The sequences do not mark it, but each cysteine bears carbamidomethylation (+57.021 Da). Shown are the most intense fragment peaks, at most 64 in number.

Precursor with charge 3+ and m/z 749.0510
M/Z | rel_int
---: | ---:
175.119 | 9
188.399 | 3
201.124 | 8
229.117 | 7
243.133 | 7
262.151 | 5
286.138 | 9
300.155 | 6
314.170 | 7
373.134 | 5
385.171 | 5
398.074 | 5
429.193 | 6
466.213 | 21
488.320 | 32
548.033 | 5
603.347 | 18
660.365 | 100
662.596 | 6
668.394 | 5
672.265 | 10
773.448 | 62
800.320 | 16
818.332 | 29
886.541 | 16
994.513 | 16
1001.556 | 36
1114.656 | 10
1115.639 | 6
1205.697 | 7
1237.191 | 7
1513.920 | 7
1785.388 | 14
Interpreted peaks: 660.365 y6 | 773.448 y7 | 1001.556 y9 | 488.320 y4 | 818.332 b7 | 603.347 y5 | 800.320 b7-H2O | 994.513 y18++ | 886.541 y8 | 1114.656 y10 | 672.265 b6-H2O | 175.119 y1 | 286.138 LGD internal | 201.124 LS internal | 314.170 LEA internal | 229.117 LD internal | 243.133 LE internal | 300.155 ALD internal | 373.134 b3 | 262.151 y2
Rank 1: QEDMSVQLEALDILGDLLSR
P(correct): 0.99
Mods: none
Chemical formula: C95H161N25O35S
Calculated monoisotopic mass: 2244.1308 Da
Error: +0.2 ppm
Intensity explained: 81%
Cleavages seen: 12 of 19
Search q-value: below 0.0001
From protein: CAND1 (MEDL_44298, A0A8S3TDR3)
Species: Mytilus edulis
Observed mass: 2244.131 Da

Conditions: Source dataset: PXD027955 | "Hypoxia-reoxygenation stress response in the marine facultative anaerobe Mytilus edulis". Derived from Mytilus edulis. Sample conditions: material: digestive gland mitochondria; extract: phosphoprotein enrichment; treatment: hypoxia-reoxygenation (10 min anoxia, 15 min reoxygenation). Peptides were generated by digestion with trypsin. Analysis was carried out on Q Exactive.